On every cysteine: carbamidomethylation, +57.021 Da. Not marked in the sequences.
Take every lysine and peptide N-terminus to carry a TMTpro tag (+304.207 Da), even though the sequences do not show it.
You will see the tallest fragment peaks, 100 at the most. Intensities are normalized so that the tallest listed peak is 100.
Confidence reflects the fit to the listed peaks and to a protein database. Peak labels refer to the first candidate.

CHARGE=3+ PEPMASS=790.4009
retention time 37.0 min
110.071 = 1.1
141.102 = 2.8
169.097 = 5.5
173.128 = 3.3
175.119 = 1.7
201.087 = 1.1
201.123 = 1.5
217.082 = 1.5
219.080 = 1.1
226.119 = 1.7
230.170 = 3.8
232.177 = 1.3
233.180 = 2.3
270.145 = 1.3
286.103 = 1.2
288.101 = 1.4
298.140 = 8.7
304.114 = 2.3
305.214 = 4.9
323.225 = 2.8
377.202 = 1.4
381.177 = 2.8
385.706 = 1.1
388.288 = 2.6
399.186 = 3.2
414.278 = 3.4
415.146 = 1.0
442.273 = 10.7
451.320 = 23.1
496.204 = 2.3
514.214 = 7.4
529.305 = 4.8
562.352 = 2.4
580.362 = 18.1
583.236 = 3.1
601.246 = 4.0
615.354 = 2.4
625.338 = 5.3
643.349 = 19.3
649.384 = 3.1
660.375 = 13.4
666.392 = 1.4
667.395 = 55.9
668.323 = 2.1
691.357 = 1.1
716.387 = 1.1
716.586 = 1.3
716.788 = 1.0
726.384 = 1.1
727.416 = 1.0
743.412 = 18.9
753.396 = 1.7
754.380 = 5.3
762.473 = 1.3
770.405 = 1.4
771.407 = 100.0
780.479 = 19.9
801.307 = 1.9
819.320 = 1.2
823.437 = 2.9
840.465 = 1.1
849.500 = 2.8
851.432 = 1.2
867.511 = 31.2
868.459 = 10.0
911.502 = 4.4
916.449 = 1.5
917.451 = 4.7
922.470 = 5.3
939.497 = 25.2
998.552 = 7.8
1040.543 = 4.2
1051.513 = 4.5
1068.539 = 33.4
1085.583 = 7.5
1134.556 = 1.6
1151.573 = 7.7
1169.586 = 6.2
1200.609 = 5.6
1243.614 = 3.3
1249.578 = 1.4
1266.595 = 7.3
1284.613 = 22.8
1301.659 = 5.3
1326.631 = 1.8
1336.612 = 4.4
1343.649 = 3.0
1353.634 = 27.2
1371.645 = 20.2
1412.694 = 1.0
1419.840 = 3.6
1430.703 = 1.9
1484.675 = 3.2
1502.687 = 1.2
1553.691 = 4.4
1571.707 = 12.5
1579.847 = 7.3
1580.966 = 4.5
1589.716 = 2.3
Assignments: 771.407 -> b4; 667.395 -> y3; 1068.539 -> b7; 867.511 -> y5; 1353.634 -> b10-18; 939.497 -> b6; 451.320 -> y1; 1284.613 -> b9; 1371.645 -> b10; 780.479 -> y4; 643.349 -> b3; 743.412 -> a4; 580.362 -> y2; 1571.707 -> b12-18; 442.273 -> b1; 868.459 -> b5; 298.140 -> internal-PAE; 998.552 -> y6; 1151.573 -> b8-18; 1085.583 -> y7; 514.214 -> internal-PAETD; 1266.595 -> b9-18; 1169.586 -> b8; 1200.609 -> y8; 169.097 -> internal-PA; 922.470 -> b6-17; 754.380 -> b4-17; 625.338 -> b3-18; 1301.659 -> y9; 305.214 -> whole tag; 529.305 -> b2; 1051.513 -> b7-17; 911.502 -> a6; 1040.543 -> a7; 601.246 -> internal-PAETDS; 414.278 -> a1; 173.128 -> internal-SL-28; 399.186 -> internal-PAET; 1484.675 -> b11-18; 649.384 -> y3-18; 1343.649 -> a10; 141.102 -> internal-PA-28; 849.500 -> y5-18; 562.352 -> y2-18; 615.354 -> a3; 304.114 -> internal-TDS; 1589.716 -> b12; 1430.703 -> y10; 226.119 -> internal-QP; 753.396 -> b4-18; 217.082 -> internal-TD; 201.123 -> internal-SL; 377.202 -> b4-18^2; 762.473 -> y4-18; 851.432 -> b5-17; 286.103 -> internal-TDS-18; 1502.687 -> b11; 110.071 -> Imm-H; 840.465 -> a5; 201.087 -> internal-AE; 219.080 -> internal-SM; 1412.694 -> y10-18
ID: HSNQPAETDSMSLSEK (99%)
Calculated mass: 2368.1826 Da | Precursor error: -0.7 ppm | Explained intensity: 86% | Bond coverage: 15 of 15 | Precursor neutral mass: 2368.181 Da | Stretches of unproven order: none

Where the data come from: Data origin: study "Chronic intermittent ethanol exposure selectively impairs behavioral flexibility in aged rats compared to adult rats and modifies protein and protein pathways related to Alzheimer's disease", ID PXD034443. Derived from Rattus norvegicus. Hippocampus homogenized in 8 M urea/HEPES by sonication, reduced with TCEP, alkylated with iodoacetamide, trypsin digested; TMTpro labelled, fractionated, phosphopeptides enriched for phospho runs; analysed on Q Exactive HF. Sample conditions: material: hippocampus; time: aged (70 weeks old at start); tmt mix: ethanol gavage and water gavage rats; fraction: 15. Protein cleavage by trypsin. The experiment used Q Exactive HF as its mass spectrometer.